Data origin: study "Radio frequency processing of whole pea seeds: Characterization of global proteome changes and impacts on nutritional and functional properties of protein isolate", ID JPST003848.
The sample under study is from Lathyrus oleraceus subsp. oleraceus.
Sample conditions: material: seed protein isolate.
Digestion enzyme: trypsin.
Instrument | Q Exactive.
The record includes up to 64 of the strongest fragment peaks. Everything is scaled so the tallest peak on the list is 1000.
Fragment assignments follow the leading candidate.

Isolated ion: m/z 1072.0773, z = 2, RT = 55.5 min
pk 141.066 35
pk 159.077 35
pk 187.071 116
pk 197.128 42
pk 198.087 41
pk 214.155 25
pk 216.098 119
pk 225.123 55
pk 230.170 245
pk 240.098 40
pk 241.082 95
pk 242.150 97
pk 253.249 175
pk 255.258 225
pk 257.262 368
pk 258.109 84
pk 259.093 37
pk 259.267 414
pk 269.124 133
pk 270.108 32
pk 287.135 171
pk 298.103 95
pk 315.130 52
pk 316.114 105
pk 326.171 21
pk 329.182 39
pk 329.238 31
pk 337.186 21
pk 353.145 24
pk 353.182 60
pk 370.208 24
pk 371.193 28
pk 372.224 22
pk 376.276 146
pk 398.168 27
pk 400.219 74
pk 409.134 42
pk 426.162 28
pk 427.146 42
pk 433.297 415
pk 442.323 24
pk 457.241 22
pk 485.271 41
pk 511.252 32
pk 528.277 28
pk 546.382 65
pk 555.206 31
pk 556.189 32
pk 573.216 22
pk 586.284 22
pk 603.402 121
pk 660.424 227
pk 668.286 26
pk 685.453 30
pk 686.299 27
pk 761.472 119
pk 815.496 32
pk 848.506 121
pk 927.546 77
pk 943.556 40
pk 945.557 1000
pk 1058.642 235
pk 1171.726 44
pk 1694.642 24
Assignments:
376.28 y1 +K(tmt)
433.30 y2 +G
546.38 y3 +I
603.40 y4 +G
660.42 y5 +G
761.47 y6 +T
848.51 y7 +S
945.56 y8 +P
1058.64 y9 +L
1171.73 y10 +I
159.08 b2 +AS
287.14 b3 +Q
400.22 b4 +L
528.28 b5 +Q
927.55 y8-H2O
141.07 b2-H2O
269.12 b3-H2O
270.11 b3-NH3
511.25 b5-NH3
372.22 a4
187.07 int(EG)
198.09 int(SQ-H2O)
214.16 int(QL-CO)
216.10 int(SQ)
240.10 int(QE-H2O)
241.08 int(EE-H2O)
242.15 int(QL)
258.11 int(QE)
259.09 int(EE)
298.10 int(EGE-H2O)
315.13 int(QEG)
316.11 int(EGE)
329.18 int(SQL)
353.18 int(LQE-H2O)
370.21 int(QLQ)
371.19 int(LQE)
457.24 int(SQLQ)
230.17 tag ion
Assignment: ASQLQEGEEILPSTGGIGK(tmt)
Posterior probability: 99%
Modifications: a TMT 6/10/11-plex tag on K19 | Calculated mass: 2142.1371 Da | Share of listed intensity explained: 70% | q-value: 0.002 | Measured neutral mass: 2142.140 Da